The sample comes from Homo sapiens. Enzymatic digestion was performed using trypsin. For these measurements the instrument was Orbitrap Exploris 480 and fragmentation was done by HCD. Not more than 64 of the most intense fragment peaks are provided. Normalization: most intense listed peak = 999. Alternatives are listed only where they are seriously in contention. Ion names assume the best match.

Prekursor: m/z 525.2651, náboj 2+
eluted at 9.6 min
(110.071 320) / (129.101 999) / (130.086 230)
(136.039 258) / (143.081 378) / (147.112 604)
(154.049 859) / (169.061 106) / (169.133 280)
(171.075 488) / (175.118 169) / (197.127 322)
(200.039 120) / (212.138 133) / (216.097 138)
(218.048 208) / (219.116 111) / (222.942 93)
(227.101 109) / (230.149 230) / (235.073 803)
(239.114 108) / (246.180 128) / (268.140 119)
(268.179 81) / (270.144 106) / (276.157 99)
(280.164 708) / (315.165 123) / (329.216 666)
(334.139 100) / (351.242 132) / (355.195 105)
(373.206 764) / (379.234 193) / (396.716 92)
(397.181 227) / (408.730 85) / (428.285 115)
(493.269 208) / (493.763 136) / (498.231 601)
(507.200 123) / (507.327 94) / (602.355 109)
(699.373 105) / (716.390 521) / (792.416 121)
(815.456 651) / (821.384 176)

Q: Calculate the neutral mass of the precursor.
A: Using (m/z − 1.00728) × 2, the mass is 1048.516 Da.

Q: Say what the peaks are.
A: 147.112 = y1 +K | 276.157 = y2 +E | 373.206 = y3 +P | 602.355 = y5 +TK | 716.390 = y6 +N | 815.456 = y7 +V | 235.073 = b2 +SM[+15.9949] | 334.139 = b3 +V | 129.101 = y1-H2O | 130.086 = y1-NH3 | 355.195 = y3-H2O | 171.075 = b2-CH4SO | 270.144 = b3-CH4SO | 493.269 = precursor-CH4SO++ | 315.165 = int. VNT

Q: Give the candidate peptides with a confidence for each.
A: SM[+15.9949]VNTKPEK
How sure: very high

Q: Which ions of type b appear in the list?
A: b2 and b3.

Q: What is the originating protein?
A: Hsp90 co-chaperone Cdc37 (CDC37, Q16543), residues 127 to 135.

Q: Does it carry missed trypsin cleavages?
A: None present.